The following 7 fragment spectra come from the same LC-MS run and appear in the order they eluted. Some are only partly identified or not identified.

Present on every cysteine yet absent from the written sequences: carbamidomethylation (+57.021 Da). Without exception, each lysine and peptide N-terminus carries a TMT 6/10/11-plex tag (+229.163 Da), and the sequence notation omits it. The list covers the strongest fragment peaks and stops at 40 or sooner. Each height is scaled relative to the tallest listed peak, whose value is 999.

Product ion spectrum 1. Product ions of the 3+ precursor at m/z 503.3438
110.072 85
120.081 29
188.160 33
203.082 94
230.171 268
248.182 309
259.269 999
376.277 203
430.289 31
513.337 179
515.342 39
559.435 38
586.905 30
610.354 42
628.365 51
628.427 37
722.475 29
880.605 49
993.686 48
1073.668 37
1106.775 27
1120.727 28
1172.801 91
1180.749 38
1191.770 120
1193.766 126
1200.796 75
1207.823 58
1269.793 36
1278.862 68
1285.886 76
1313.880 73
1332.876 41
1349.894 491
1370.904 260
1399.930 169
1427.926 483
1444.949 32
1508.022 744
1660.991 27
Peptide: ATLIFKK [90%]
Mass error: -0.7 ppm
Intensity explained: 26%
Observed mass: 1507.010 Da
Order taken from the database: F5-K6
Assignments: 376.277 y1, 880.605 y3, 993.686 y4, 1106.775 y5, 1207.823 y6, 515.342 b3, 628.427 b4, 1508.022 p, 120.081 F immonium, 230.171 cleaved tag

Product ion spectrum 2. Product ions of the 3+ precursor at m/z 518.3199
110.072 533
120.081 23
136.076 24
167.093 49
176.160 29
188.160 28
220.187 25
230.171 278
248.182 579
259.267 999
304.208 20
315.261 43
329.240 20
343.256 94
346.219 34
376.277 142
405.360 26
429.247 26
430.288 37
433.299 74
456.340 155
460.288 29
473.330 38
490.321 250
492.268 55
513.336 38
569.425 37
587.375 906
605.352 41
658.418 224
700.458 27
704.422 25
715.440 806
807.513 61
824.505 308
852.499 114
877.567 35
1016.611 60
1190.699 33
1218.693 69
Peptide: LLMAGHLPGGK picked at isotope +1 [99%]
Intensity explained: 62%
Observed mass: 1551.938 Da (M+1 peak)
Order taken from the database: L7-P8
Assignments: 376.277 y1, 433.299 y2, 490.321 y3, 700.458 y5, 605.352 y10++, 343.256 b1, 456.340 b2, 587.375 b3, 658.418 b4, 715.440 b5, 852.499 b6, 315.261 a1, 824.505 a6, 110.072 H immonium, 230.171 cleaved tag

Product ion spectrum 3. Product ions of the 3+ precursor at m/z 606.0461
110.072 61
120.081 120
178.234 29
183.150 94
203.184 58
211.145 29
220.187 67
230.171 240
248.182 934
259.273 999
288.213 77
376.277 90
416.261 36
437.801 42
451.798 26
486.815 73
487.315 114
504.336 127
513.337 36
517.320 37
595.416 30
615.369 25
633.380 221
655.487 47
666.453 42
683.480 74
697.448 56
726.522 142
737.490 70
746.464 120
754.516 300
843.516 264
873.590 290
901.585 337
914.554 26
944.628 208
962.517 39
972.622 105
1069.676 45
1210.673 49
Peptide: RLLAAFAPIEKQ picked at isotope +1 [99%]
Intensity explained: 53%
Observed mass: 1815.116 Da (M+1 peak)
Order taken from the database: R1-A4, K11-Q12
Assignments: 504.336 y2, 633.380 y3, 746.464 y4, 843.516 y5, 914.554 y6, 683.480 b4, 754.516 b5, 901.585 b6, 972.622 b7, 486.815 b7++, 1069.676 b8, 487.315 y2-NH3, 615.369 y3-H2O, 595.416 b3-NH3, 666.453 b4-NH3, 737.490 b5-NH3, 655.487 a4, 726.522 a5, 873.590 a6, 944.628 a7, 697.448 PIEK internal, 120.081 F immonium, 230.171 cleaved tag

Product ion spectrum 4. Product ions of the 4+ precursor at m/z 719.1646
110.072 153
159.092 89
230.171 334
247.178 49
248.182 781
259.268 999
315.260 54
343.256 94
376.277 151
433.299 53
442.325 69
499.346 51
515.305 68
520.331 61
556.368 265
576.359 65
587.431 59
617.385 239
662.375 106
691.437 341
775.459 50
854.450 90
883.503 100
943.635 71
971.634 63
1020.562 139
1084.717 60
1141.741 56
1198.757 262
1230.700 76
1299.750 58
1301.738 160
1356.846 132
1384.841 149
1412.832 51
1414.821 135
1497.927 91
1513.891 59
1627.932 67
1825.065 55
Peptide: FQLAGHHPIALVGGATGLIGDPSGK picked at isotope +2 [90%]
Intensity explained: 29%
Observed mass: 2872.629 Da (M+2 peak)
Order taken from the database: F1-H6, P8-I9, A15-D21
Assignments: 376.277 y1, 433.299 y2, 520.331 y3, 617.385 y4, 883.503 b6, 1020.562 b7, 1230.700 b9, 1301.738 b10, 1414.821 b11, 1513.891 b12, 1627.932 b14, 110.072 H immonium, 230.171 cleaved tag

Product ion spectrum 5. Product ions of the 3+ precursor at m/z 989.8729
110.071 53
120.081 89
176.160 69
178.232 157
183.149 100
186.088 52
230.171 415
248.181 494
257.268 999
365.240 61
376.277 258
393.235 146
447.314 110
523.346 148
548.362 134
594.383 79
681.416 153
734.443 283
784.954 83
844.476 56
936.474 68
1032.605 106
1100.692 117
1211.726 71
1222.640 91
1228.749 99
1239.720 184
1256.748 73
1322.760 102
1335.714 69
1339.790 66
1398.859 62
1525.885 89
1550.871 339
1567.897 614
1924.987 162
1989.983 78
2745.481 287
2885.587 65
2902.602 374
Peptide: RRPTGALFQM(ox)IDLSFGSYSAFK picked at isotope +1 [90%]
Intensity explained: 34%
Observed mass: 2966.597 Da (M+1 peak)
Order taken from the database: R1-Q9, M10-D12, S14-S17
Assignments: 376.277 y1, 523.346 y2, 594.383 y3, 681.416 y4, 844.476 y5, 1222.640 y9, 1335.714 y10, 1256.748 b9, 1239.720 b9-NH3, 1339.790 b10-CH4SO, 1567.897 b12-CH4SO, 1228.749 a9, 120.081 F immonium, 230.171 cleaved tag

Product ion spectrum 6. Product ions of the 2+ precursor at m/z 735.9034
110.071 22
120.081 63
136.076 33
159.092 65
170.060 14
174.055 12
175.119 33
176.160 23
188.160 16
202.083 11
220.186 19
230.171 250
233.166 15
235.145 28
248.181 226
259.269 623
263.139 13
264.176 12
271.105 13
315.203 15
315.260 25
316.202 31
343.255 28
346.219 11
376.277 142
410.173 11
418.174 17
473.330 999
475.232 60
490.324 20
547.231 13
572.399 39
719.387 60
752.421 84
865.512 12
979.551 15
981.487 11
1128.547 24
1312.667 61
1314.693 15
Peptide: LFFDINW(diox)VR [75%]; other [25%]
Observed mass: 1469.792 Da
Assignments: 175.119 y1, 719.387 y5, 981.487 y7, 1128.547 y8, 343.255 b1, 490.324 b2, 752.421 b4, 865.512 b5, 979.551 b6, 475.232 y3-NH3, 315.260 a1, 120.081 F immonium, 159.092 W immonium, 230.171 cleaved tag

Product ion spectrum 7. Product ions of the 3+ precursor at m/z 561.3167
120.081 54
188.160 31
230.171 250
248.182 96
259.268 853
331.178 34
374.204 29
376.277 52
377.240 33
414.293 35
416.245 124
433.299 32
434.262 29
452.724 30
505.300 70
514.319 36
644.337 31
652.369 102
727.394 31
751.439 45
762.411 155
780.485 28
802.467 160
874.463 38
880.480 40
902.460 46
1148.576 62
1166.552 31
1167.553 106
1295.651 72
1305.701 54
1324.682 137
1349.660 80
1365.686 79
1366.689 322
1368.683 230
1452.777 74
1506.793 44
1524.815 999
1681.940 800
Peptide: FGAFVEIFSGK with a sodium ion in place of a proton (+21.982 Da) (unlocalised) [40%]; other [60%]
Observed mass: 1680.928 Da
Assignments: 376.277 y1, 433.299 y2, 780.485 y5, 1305.701 y10, 377.240 b1, 434.262 b2, 505.300 b3, 652.369 b4, 751.439 b5, 902.460 b6, 874.463 a6, 1681.940 p, 120.081 F immonium, 230.171 cleaved tag

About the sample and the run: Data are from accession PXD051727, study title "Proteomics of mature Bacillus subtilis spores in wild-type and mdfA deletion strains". The specimen is from Bacillus subtilis PY79. Recorded for this sample: strain: PY79; material: mature spores; extract: high pH reversed-phase peptide fraction; fraction: 8. Proteolytic enzyme: trypsin. Data acquired on Orbitrap Fusion.